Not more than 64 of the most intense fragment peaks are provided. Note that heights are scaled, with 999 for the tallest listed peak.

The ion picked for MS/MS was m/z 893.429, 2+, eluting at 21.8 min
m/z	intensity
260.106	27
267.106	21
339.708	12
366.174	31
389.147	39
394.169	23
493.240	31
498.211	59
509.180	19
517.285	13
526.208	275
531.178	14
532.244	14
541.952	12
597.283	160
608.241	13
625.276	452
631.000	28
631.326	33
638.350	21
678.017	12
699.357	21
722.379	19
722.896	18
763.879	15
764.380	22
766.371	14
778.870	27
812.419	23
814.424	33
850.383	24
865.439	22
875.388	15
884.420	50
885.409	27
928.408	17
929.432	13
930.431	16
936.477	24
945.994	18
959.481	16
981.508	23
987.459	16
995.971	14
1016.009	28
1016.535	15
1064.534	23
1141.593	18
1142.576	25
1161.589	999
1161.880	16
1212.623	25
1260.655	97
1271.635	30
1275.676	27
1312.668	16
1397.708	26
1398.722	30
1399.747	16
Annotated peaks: 766.371 y6 | 865.439 y7 +V | 936.477 y8 +A | 1064.534 y10 +GA | 1161.589 y11 +P | 1260.655 y12 +V | 1397.708 y13 +H | 699.357 y13 2+ | 763.879 y14 2+ +E | 260.106 b2 +C(+57.02)V | 389.147 b3 +E | 526.208 b4 +H | 625.276 b5 +V | 850.383 b8 +PGA | 498.211 a4 | 597.283 a5 | 884.420 parent-H2O 2+ | 267.106 int EH | 366.174 int VEH | 764.380 y14 2+ 13C | 1398.722 y13 13C
Top candidate: C(+57.02)VEHVPGAAVYGELER
Confidence: confident, 99%
Next best: none
Mods: carbamidomethylation on C1
Elemental formula: C77H120N22O25S
Theoretical neutral mass: 1784.8516 Da
Matched intensity: 76%
Cleavages seen: 8 of 15
Species: Myxococcus xanthus
Measured neutral mass: 1784.843 Da

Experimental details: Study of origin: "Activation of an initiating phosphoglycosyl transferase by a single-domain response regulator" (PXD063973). Sample from Myxococcus xanthus DK 1622. Proteins were proteolysed with trypsin. Instrument: Orbitrap Exploris 480 (fragmentation by HCD).